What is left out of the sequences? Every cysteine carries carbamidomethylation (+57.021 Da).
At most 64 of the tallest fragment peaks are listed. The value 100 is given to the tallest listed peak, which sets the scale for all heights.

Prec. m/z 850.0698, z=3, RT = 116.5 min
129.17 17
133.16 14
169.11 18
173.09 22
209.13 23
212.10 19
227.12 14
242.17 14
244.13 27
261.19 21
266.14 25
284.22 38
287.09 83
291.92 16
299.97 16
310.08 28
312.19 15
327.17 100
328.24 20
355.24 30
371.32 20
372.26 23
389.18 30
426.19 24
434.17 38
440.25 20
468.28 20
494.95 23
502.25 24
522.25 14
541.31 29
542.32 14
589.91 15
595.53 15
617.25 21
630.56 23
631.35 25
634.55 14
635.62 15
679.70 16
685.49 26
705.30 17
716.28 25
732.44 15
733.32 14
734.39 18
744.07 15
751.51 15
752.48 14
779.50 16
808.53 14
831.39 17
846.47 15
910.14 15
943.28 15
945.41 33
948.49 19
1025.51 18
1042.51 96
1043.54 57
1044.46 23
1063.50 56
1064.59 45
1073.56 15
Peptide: DGNFPTFSNNANNLPNDVDIQNK, 99%
Modified residues: none
Molecular formula: C108H162N32O40
Monoisotopic mass: 2547.1626 Da
Precursor mass error: +9.8 ppm
Explained intensity: 35%
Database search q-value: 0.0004
Residues whose order the peaks leave open: D1-G2, P5-N12, N13-L14, N22-K23
Peak annotations:
129.17 17 n/a
133.16 14 n/a
169.11 18 n/a
173.09 22 b2
209.13 23 n/a
212.10 19 n/a
227.12 14 n/a
242.17 14 n/a
244.13 27 y2-17
261.19 21 y2
266.14 25 n/a
284.22 38 n/a
287.09 83 b3
291.92 16 n/a
299.97 16 n/a
310.08 28 n/a
312.19 15 n/a
327.17 100 n/a
328.24 20 n/a
355.24 30 n/a
371.32 20 n/a
372.26 23 n/a
389.18 30 y3
426.19 24 n/a
434.17 38 b4
440.25 20 n/a
468.28 20 n/a
494.95 23 n/a
502.25 24 y4
522.25 14 n/a
541.31 29 n/a
542.32 14 n/a
589.91 15 n/a
595.53 15 n/a
617.25 21 y5
630.56 23 n/a
631.35 25 b12-18^2
634.55 14 n/a
635.62 15 y11^2
679.70 16 n/a
685.49 26 n/a
705.30 17 n/a
716.28 25 y6
732.44 15 n/a
733.32 14 n/a
734.39 18 n/a
744.07 15 n/a
751.51 15 n/a
752.48 14 n/a
779.50 16 n/a
808.53 14 n/a
831.39 17 y7
846.47 15 n/a
910.14 15 n/a
943.28 15 n/a
945.41 33 y8
948.49 19 n/a
1025.51 18 y9-17
1042.51 96 y9
1043.54 57 y9+i
1044.46 23 n/a
1063.50 56 n/a
1064.59 45 n/a
1073.56 15 n/a

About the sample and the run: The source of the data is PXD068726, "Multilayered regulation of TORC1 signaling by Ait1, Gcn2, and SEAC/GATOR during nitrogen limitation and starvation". The sample is from Saccharomyces cerevisiae. Proteins reduced/alkylated (TCEP, iodoacetamide), digested with LysC then trypsin, C18 desalted, phosphopeptides enriched with Ti(IV)-IMAC (flow-through kept for total protein); label-free LC-MS/MS on Orbitrap Fusion Lumos. Digestion of the proteins employed trypsin. MS instrument: Orbitrap Fusion Lumos. Fragment m/z values are accurate only to about 0.5.